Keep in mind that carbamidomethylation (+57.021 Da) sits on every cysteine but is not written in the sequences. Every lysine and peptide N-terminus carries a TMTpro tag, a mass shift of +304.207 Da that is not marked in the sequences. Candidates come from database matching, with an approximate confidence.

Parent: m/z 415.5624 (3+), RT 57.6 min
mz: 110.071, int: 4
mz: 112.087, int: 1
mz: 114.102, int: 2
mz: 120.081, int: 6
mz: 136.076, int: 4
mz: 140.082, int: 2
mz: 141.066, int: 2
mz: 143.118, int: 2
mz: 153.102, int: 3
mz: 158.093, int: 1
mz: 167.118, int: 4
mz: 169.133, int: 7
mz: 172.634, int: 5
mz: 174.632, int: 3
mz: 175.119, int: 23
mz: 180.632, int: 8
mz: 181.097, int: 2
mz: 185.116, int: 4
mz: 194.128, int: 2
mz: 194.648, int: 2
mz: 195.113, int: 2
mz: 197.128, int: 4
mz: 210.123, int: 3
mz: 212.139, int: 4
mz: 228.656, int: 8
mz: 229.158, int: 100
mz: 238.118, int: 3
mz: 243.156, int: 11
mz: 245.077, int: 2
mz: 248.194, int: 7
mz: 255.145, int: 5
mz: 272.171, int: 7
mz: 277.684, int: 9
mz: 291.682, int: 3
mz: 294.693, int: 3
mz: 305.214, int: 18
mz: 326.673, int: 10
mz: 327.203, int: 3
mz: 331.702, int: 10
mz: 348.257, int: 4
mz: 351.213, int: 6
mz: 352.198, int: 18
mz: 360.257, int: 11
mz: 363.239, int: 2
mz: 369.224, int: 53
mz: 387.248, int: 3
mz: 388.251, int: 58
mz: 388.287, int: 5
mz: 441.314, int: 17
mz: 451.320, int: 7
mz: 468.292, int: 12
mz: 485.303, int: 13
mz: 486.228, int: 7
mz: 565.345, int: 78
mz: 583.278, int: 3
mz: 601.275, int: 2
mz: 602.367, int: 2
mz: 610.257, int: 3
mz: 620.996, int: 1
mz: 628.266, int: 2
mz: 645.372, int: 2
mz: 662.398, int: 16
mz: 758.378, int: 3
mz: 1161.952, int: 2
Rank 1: T[Phospho]PPPVPPR 0.99
Molecular formula: C48[13C]7H91N12[15N]2O16P
Calculated monoisotopic mass: 1243.6651 Da
Bonds covered: 7 of 7
Measured neutral mass: 1243.665 Da
Ions assigned: y1 = 175.12, y2 = 272.17, y3 = 369.22, y3^2 = 185.12, y4 = 468.29, y5 = 565.35, y6 = 662.40, y6^2 = 331.70, b1 = 486.23, b2 = 583.28, y1-NH3 = 158.09, y2-NH3 = 255.15, y3-H2O = 351.21, y3-NH3 = 352.20, y6-NH3 = 645.37, b2-H3PO4 = 485.30, internal PP-CO = 167.12, internal PV-CO = 169.13, internal PP = 195.11, internal PV = 197.13, Imm-R-NH3 = 112.09, tag ion = 305.21

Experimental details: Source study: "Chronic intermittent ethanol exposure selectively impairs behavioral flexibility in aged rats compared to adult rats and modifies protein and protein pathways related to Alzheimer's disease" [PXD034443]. This sample is of Rattus norvegicus origin. The sample: material: hippocampus; time: young adult (8 weeks old at start); extract: phosphopeptide enrichment; tmt mix: ethanol gavage and water gavage rats; fraction: 10. The peptides come from proteins digested with trypsin. The mass spectrometer was Q Exactive HF.